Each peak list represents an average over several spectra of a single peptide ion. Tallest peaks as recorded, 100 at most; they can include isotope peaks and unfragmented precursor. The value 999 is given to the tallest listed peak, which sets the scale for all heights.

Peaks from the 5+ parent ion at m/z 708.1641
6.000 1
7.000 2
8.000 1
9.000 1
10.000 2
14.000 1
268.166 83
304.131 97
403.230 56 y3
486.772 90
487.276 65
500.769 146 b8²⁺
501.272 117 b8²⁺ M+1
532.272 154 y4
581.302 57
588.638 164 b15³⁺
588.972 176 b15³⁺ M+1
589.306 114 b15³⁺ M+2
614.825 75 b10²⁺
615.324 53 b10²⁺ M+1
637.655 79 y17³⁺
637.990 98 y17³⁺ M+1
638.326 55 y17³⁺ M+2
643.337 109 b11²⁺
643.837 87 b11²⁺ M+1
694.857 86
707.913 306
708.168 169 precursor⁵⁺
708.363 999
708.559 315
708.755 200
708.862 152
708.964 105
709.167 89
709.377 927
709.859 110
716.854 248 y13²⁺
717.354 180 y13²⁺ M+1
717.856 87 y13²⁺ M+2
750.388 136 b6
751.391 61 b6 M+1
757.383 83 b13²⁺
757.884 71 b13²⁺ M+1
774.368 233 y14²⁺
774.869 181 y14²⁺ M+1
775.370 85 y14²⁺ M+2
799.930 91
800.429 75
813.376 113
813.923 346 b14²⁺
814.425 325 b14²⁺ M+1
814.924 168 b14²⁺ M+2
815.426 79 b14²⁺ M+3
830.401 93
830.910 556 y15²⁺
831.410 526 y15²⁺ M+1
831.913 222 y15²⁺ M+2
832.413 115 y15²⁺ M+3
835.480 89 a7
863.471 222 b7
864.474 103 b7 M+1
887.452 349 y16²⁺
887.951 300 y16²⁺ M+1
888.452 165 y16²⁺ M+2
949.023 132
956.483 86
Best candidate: DVLREHIHIDGMPLHIIDTAGLREASDEVER (very likely, 90%)
Mods: none
Theoretical neutral mass: 3535.7842 Da
Bonds covered: 13 of 30
Protein match: tRNA modification GTPase MnmE (mnmE, P25522)
Residues: 253-283
Residues whose order the peaks leave open: D1-H6, I9-D10, M12-P13, T19-D27, V29-R31

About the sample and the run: The sample comes from Escherichia coli. Peptides were fragmented with HCD.